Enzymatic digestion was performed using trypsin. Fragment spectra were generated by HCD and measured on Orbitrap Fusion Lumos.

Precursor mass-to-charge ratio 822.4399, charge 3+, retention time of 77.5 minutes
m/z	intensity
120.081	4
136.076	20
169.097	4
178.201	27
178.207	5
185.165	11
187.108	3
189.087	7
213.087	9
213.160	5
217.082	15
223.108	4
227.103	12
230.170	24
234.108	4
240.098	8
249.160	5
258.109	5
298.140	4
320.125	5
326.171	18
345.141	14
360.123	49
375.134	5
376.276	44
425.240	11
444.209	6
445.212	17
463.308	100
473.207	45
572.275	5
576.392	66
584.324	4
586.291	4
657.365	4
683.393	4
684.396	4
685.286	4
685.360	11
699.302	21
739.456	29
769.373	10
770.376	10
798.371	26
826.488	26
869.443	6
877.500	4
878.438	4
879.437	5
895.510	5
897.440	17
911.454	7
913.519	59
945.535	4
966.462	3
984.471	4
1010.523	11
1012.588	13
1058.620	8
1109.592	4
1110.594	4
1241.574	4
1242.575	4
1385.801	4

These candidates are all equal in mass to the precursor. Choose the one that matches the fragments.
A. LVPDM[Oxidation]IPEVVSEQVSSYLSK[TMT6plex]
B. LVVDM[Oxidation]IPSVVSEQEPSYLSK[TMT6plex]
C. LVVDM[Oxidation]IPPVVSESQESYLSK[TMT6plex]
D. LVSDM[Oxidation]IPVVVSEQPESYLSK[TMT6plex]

A: LVPDM[Oxidation]IPEVVSEQVSSYLSK[TMT6plex]. Series b and y, matched ions: 14 for A, 6 for B, 6 for C and 6 for D.

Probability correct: 0.99
Explained peaks:
m/z 376.276: y1
m/z 463.308: y2
m/z 576.392: y3
m/z 739.456: y4
m/z 826.488: y5
m/z 913.519: y6
m/z 1012.588: y7
m/z 213.160: b2
m/z 425.240: b4
m/z 572.275: b5
m/z 685.360: b6
m/z 911.454: b8
m/z 1010.523: b9
m/z 1109.592: b10
m/z 895.510: y6-18
m/z 185.165: a2
m/z 657.365: a6
m/z 169.097: int(VS-18)
m/z 187.108: int(VS)
m/z 189.087: int(SE-28)
m/z 213.087: int(PD)
m/z 217.082: int(SE)
m/z 227.103: int(PE)
m/z 240.098: int(EQ-18)
m/z 258.109: int(EQ)
m/z 326.171: int(PEV)
m/z 345.141: int(SEQ)
m/z 360.123: int(PDM[Oxidation])
m/z 444.209: int(VSEQ)
m/z 473.207: int(PDM[Oxidation]I)
m/z 699.302: int(PDM[Oxidation]IPE)
m/z 136.076: imm Y
m/z 230.170: intact tag
m/z 1110.594: b10 13C